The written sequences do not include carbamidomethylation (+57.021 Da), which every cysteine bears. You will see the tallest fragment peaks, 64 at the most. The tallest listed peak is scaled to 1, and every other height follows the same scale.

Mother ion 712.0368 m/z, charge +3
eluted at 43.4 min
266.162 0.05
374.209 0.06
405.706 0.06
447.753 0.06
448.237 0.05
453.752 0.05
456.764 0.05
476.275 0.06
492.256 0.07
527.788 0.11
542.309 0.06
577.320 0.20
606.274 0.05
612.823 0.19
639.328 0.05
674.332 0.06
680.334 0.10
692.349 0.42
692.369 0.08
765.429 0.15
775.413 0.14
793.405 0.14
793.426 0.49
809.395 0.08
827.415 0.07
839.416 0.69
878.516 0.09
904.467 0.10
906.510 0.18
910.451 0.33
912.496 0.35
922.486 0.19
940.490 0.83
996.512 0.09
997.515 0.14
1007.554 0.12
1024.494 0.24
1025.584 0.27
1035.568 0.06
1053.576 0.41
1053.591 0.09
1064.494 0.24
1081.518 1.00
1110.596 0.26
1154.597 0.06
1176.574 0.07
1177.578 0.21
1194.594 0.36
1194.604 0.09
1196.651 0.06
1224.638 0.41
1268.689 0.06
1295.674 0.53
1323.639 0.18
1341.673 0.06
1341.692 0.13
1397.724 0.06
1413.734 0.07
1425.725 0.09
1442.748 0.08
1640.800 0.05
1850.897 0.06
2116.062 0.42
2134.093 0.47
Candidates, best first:
#1 HKPESTLFLGNAFDTEISK (prob. 0.99)
Monoisotopic mass: 2133.0742 Da
Precursor error: +6.7 ppm
Explained intensity: 73%
Organism: Chryseobacterium nematophagum
Order taken from the database: H1-K2, P3-E4, S5-T6, E16-K19
Explained peaks:
mz,ion
266.162,b2
476.275,y4
492.256,b4
577.320,y5
612.823,b11(2+)
674.332,y6-H2O
680.334,b6
692.349,y6
765.429,a7
775.413,b7-H2O
793.426,b7
839.416,y7
910.451,y8
912.496,a8
922.486,b8-H2O
940.490,b8
1024.494,y9
1025.584,a9
1035.568,b9-H2O
1053.576,b9
1064.494,y10-NH3
1081.518,y10
1110.596,b10
1177.578,y11-NH3
1194.604,y11
1196.651,a11
1224.638,b11
1295.674,b12
1341.673,y12
1425.725,b13-NH3
1442.748,b13
1640.800,b15-H2O
2134.093,prec

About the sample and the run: The sample material stems from Chryseobacterium nematophagum. Protein digestion was performed with trypsin. For these measurements the instrument was timsTOF HT.